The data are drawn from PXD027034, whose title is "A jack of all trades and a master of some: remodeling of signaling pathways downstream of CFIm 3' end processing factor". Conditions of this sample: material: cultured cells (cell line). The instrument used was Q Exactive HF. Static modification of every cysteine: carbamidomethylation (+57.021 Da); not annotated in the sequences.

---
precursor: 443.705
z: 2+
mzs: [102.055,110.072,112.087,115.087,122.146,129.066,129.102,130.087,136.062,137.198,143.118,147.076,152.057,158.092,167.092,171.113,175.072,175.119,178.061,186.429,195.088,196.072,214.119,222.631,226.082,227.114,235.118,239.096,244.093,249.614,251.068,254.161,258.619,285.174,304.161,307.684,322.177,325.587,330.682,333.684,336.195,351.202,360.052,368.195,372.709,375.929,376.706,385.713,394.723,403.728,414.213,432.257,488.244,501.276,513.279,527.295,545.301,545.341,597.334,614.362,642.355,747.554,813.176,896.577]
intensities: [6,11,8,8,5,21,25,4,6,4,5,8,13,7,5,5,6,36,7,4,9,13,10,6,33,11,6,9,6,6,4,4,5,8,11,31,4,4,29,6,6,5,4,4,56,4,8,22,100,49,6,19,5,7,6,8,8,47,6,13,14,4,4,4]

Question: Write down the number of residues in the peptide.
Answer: 7 residues long.

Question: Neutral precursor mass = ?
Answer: Neutral mass = 2 × (m/z − 1.00728) = 885.395 Da.

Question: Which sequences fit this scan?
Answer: SSS[Phospho]LKER (confident, 99%)

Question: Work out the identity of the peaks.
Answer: imm. E (102.055); imm. R-NH3 (112.087); a2 (147.076); y1-NH3 (158.092); b2 (175.072); y1 (175.119); b3-H3PO4 (244.093); y2 (304.161); y5-H3PO4 2+ (307.684); y6-H3PO4 2+ (351.202); y3 (432.257); y4 (545.341); y5-H3PO4 (614.362)